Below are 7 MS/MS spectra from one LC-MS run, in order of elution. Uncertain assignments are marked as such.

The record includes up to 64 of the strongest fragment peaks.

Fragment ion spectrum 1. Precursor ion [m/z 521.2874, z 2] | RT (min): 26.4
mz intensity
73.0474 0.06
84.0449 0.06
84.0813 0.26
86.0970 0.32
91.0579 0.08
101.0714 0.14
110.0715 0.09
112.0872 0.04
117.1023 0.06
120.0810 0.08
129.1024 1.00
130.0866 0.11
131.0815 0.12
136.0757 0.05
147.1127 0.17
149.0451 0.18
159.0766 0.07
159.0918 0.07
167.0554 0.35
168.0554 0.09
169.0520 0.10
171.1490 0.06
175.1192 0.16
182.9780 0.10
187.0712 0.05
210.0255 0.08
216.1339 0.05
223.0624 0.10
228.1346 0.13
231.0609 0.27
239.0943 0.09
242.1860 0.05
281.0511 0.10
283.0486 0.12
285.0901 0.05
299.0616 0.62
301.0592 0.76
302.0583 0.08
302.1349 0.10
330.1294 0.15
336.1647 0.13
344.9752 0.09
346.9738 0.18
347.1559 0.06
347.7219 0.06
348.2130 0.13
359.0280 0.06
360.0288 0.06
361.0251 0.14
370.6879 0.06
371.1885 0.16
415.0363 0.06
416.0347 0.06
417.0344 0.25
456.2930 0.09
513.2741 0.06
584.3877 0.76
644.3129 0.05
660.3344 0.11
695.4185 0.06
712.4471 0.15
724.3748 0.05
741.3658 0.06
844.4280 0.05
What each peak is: {"Q-NH3 immonium": 84.04, "K-NH3 immonium": 84.08, "L/I immonium": 86.10, "Q immonium": 101.07, "R-NH3 immonium": 112.09, "y1-H2O": 129.10, "y1-NH3": 130.09, "y1": 147.11, "b2": 231.06, "a3": 302.13, "b3": 330.13, "y6-NH3++": 348.21, "y5": 584.39, "y6-NH3": 695.42, "y6": 712.45}
Assignment: N(+0.98)DVQPALRK
Confidence: 98%
Modified residues: deamidation on N1 | Mass error: -1.2 ppm | Bond coverage: 4 of 8 | Order not shown by the fragments: N1-D2, P5-R8

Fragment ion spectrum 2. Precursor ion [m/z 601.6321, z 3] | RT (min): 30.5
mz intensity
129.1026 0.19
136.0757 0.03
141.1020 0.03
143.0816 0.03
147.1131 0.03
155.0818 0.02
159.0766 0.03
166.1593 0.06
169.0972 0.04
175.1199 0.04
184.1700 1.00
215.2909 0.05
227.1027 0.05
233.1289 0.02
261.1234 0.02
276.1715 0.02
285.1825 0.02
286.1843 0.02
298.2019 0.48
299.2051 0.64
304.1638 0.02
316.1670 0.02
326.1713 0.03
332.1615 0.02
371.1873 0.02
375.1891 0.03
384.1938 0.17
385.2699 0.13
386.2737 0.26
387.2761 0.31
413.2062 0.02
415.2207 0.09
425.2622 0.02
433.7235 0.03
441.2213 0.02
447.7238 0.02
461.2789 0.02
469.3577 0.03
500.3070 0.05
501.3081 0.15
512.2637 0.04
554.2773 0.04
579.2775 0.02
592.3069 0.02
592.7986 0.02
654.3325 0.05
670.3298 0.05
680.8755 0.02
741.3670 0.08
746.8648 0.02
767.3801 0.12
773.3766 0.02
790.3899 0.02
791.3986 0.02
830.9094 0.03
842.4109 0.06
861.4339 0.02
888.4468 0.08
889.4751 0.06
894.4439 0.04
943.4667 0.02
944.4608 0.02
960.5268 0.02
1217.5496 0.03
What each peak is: {"Y immonium": 136.08, "b2": 143.08, "y1": 175.12, "y2": 304.16, "y7-H2O++": 375.19, "y7++": 384.19, "y3": 441.22, "y4": 512.26, "y15+++": 554.28, "y6": 670.33, "b15-H2O++": 741.37, "y13++": 746.86, "y7": 767.38, "y14-H2O++": 773.38, "y15++": 830.91, "y11": 1217.55}
Assignment: AAPAFKYTGEPGTAHER
Confidence: 90%
Modified residues: none | Mass error: -0.2 ppm | Bond coverage: 9 of 16 | Order not shown by the fragments: P3-A4, F5-K6, Y7-E10, G12-T13

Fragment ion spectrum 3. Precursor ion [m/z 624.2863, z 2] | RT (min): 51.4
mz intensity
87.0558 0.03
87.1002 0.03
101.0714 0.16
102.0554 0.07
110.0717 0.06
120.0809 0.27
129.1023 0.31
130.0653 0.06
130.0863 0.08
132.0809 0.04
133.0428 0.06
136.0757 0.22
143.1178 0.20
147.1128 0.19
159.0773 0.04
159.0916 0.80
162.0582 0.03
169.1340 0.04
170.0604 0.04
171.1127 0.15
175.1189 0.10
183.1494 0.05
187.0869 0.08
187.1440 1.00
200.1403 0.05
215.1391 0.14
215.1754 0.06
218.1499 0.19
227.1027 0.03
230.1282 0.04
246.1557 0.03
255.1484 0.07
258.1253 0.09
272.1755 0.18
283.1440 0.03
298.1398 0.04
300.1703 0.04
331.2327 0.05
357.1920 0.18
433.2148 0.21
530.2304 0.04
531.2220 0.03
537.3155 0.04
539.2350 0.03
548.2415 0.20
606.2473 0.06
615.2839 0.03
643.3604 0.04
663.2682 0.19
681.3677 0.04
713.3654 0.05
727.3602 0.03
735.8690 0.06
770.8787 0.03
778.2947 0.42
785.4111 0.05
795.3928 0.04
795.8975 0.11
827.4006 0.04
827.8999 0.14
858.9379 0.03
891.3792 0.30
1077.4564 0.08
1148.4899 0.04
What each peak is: {"N immonium": 87.06, "a2": 143.12, "W immonium": 159.09, "b2": 171.11, "y1": 175.12, "b3": 357.19, "y4": 433.21, "y5-H2O": 530.23, "y9++": 539.24, "y5": 548.24, "parent-H2O++": 615.28, "y6": 663.27, "y7": 778.29, "y8": 891.38, "y9": 1077.46, "y10": 1148.49}
Assignment: VAWLDDN(+0.98)GNSR
Confidence: 99%
Modified residues: deamidation on N7 | Mass error: +0.2 ppm | Bond coverage: 8 of 10 | Order not shown by the fragments: G8-S10

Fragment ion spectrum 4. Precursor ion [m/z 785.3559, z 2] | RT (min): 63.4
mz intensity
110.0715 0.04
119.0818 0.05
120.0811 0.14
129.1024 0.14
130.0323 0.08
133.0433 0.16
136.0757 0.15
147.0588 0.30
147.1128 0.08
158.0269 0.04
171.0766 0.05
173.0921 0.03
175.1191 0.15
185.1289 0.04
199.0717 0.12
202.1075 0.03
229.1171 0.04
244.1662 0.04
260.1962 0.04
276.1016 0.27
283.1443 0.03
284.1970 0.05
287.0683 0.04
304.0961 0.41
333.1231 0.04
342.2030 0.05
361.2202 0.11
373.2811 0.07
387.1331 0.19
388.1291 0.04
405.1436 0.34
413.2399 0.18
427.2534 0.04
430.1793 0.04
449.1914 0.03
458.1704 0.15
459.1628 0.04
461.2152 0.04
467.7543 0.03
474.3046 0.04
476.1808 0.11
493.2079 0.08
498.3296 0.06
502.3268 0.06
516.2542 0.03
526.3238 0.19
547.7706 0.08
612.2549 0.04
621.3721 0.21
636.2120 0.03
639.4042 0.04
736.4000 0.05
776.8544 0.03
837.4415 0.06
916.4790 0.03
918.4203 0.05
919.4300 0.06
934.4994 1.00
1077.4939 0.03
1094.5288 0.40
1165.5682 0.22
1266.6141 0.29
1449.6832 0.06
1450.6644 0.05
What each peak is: {"F immonium": 120.08, "C(cam) immonium": 133.04, "a1": 147.06, "int TA": 173.09, "y1": 175.12, "a2": 276.10, "b2": 304.10, "int TAC(+57.02)": 333.12, "y3": 361.22, "b3-H2O": 387.13, "b3": 405.14, "b4-H2O": 458.17, "y8++": 467.75, "y4": 474.30, "b4": 476.18, "y9++": 547.77, "y5": 621.37, "b5": 636.21, "y6": 736.40, "y7": 837.44, "y8": 934.50, "y9-NH3": 1077.49, "y9": 1094.53, "y10": 1165.57, "y11": 1266.61}
Assignment: C(+71.04)ETAC(+57.02)PTDFLSVR
Confidence: 75%
Next best: something else 25%

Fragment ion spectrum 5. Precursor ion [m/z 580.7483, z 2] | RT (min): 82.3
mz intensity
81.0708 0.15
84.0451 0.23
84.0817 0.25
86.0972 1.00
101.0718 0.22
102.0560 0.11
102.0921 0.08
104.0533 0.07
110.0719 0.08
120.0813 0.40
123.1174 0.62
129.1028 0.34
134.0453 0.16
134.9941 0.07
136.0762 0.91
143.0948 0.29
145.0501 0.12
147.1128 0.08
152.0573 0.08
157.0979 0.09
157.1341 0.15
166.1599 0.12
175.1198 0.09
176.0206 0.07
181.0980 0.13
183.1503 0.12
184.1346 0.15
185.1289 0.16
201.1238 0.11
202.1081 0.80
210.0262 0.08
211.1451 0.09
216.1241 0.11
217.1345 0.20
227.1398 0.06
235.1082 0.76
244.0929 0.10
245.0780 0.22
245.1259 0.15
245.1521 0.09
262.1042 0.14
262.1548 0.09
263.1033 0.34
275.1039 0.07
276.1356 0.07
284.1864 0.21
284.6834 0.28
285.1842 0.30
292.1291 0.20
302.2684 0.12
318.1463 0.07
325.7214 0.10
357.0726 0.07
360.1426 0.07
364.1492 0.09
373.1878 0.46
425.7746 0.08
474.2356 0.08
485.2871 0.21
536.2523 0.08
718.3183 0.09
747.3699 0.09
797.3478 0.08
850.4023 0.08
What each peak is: {"Q-NH3 immonium": 84.05, "Q immonium": 101.07, "F immonium": 120.08, "y1": 134.05, "Y immonium": 136.08, "a2": 235.11, "y2-H2O": 244.09, "y2-NH3": 245.08, "y2": 262.10, "b2": 263.10, "b3": 364.15, "int PFQ": 373.19, "int TPFQ": 474.24, "int PFQY": 536.25, "b6-H2O": 718.32, "y6": 797.35}
Assignment: DFTPFQYQD
Confidence: 45%
Next best: something else 55%

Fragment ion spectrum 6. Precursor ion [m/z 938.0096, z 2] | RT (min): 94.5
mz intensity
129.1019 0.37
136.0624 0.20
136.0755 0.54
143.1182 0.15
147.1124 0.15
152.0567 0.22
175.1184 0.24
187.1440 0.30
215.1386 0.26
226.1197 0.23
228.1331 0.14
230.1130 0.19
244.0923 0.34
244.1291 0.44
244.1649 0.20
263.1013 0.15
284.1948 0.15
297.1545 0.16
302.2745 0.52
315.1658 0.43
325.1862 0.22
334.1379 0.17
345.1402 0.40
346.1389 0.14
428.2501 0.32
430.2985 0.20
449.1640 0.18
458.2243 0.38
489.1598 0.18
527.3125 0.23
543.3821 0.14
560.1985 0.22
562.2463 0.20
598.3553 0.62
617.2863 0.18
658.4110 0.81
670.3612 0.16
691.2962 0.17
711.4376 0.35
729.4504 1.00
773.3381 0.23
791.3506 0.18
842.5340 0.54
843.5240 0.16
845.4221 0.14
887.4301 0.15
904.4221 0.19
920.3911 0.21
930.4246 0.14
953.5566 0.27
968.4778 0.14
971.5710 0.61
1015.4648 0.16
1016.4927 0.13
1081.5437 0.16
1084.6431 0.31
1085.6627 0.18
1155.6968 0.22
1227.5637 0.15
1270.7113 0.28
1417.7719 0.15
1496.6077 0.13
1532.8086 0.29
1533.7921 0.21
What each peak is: {"a2": 187.14, "b2": 215.14, "y3-H2O": 284.19, "int AN(+0.98)K": 315.17, "b3-H2O": 325.19, "int FDA": 334.14, "int TQD": 345.14, "int IAN(+0.98)K": 428.25, "int DFDA": 449.16, "b4": 458.22, "y5": 543.38, "y6": 658.41, "y7": 729.45, "b7-H2O": 773.34, "b7": 791.35, "y8": 842.53, "b8-NH3": 887.43, "b8": 904.42, "y9-H2O": 953.56, "y9": 971.57, "b9-H2O": 1015.46, "y10": 1084.64, "y11": 1155.70, "y12": 1270.71, "y13": 1417.77, "y14": 1532.81}
Assignment: LTQDFDALEIAN(+0.98)KIGII
Confidence: 98%
Modified residues: deamidation on N12 | Mass error: +0.5 ppm | Bond coverage: 11 of 16 | Order not shown by the fragments: L1-T2, K13-I17

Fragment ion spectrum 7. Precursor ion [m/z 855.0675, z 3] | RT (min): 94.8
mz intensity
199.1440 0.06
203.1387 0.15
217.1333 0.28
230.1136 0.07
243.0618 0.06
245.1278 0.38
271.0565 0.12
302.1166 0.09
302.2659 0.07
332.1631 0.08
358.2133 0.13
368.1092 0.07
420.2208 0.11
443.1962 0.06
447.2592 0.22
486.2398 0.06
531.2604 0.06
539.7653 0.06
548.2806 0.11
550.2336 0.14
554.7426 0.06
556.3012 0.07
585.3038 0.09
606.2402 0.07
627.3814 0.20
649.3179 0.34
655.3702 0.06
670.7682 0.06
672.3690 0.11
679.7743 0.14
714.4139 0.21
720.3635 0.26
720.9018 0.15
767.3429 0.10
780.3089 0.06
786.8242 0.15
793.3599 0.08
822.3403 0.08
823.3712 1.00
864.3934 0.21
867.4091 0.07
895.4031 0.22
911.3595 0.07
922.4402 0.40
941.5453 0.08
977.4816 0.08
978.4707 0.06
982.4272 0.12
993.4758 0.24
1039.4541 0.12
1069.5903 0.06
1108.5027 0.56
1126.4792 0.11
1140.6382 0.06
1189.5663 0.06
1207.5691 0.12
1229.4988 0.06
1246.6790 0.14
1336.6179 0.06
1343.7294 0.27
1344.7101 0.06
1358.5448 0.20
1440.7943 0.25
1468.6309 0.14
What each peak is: {"y2": 203.14, "y4": 447.26, "b5": 550.23, "b8": 793.36, "b9": 864.39, "b10": 977.48, "y21++": 1108.50, "b12-NH3": 1189.57, "y13-NH3": 1468.63}
Assignment: LAM(+31.99)MAVSGALTQMAM(+15.99)FGHGYPFLA
Confidence: 15%
Next best: LAMM(+31.99)AVSGALTQMAM(+15.99)FGHGYPFLA 15%; LAM(+31.99)MAVSGALTQM(+15.99)AMFGHGYPFLA 5%; something else 65%
Positional isomers that this scan does not fully resolve.

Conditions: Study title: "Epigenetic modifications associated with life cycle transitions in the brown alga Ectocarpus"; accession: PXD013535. Taxonomy: Ectocarpus siliculosus. Sample details: strain: Ec32; material: histones from isolated nuclei; extract: acid-extracted histones, SDS-PAGE gel band, protease digest. Proteolytic enzyme: trypsin. Spectra were recorded on Q Exactive HF-X using HCD fragmentation.